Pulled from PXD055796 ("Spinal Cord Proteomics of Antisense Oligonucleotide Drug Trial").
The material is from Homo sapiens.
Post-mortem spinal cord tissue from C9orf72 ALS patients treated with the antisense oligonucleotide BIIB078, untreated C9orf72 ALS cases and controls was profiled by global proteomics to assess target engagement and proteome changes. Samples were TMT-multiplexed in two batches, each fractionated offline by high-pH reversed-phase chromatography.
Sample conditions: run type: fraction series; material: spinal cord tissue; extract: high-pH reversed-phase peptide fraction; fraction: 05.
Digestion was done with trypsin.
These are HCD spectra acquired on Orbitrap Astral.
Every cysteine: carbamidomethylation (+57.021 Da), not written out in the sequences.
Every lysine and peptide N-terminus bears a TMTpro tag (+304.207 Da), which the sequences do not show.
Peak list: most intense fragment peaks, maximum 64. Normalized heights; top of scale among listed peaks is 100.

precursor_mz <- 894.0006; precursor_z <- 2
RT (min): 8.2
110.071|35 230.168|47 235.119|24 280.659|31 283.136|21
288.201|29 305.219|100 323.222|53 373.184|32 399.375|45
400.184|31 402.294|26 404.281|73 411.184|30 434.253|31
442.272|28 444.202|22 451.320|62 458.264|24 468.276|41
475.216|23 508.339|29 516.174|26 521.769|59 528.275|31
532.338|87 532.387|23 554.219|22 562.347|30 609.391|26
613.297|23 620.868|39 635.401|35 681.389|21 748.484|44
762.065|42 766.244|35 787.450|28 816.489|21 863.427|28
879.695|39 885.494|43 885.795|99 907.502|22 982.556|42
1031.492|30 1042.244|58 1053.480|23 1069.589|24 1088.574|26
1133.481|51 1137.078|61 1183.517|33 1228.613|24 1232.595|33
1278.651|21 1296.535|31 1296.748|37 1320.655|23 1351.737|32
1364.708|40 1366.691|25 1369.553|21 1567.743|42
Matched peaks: y1 +K = 451.320 | y2 +G = 508.339 | y5 +DVY = 885.494 | y6 +P = 982.556 | y7 +S = 1069.589 | b1 +V = 404.281 | b2 +Q = 532.338 | y5-18^2 = 434.253 | y9-17 = 1366.691 | b4-18 = 787.450
Likeliest peptide: VQWSPDVYGK
Est. probability: 99%
Also possible: none
PTMs: only the fixed ones; Calculated monoisotopic mass: 1785.9911 Da; Mass error: -2.5 ppm; Explained intensity: 19%; Cleavages seen: 7 of 9; Taxon: Homo sapiens; Neutral mass: 1785.987 Da; Residues whose order the peaks leave open: D6-Y8